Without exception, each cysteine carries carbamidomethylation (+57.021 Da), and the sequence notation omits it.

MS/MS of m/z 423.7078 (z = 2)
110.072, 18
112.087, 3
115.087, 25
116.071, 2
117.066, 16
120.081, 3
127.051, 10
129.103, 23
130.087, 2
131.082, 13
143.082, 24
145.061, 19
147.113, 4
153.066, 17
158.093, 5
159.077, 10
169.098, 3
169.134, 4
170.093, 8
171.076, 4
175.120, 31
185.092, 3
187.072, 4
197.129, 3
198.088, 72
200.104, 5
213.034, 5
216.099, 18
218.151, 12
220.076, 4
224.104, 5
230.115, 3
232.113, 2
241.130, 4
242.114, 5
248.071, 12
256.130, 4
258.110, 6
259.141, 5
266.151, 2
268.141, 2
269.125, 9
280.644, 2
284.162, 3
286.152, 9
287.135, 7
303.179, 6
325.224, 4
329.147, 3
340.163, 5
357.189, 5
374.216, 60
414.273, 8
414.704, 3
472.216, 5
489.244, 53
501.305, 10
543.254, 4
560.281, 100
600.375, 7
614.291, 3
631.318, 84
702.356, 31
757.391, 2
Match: GSAAADAQR
Confidence: near certain
Mods: none | Chemical formula: C32H55N13O14 | Mass error: +2.2 ppm | Bonds covered: 7 of 8 | From protein: Laminin subunit gamma-2 (LAMC2, Q13753) | Residues: 998-1006 | Protein's organism: Homo sapiens | Peptide ends: one end was not made by the enzyme
Annotation:
  112.087 Imm-R-NH3
  115.087 internal AA-CO
  117.066 a(2)+
  127.051 b(2)-H2O+
  131.082 internal SA-CO
  143.082 internal AA
  145.061 b(2)+
  158.093 y(1)-NH3+
  159.077 internal SA
  175.120 y(1)+
  187.072 internal AD
  198.088 b(3)-H2O+
  200.104 internal AQ
  216.099 b(3)+
  230.115 internal SAA
  258.110 internal AAD
  259.141 a(4)+
  269.125 b(4)-H2O+
  280.644 y(5)++
  286.152 y(2)-NH3+
  287.135 b(4)+
  303.179 y(2)+
  329.147 internal AAAD
  340.163 b(5)-H2O+
  357.189 y(3)-NH3+
  374.216 y(3)+
  414.704 p-H2O++
  472.216 y(4)-NH3+
  489.244 y(4)+
  543.254 y(5)-NH3+
  560.281 y(5)+
  614.291 y(6)-NH3+
  631.318 y(6)+
  702.356 y(7)+

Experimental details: Taxonomy: Homo sapiens. Recorded for this sample: material: integrin adhesion complexes from keratinocytes; time: 72 h culture; extract: DTBP-crosslinked integrin adhesion complex isolation, in-gel trypsin digestion. Protease for the digest: trypsin. Spectra were acquired on Q Exactive HF.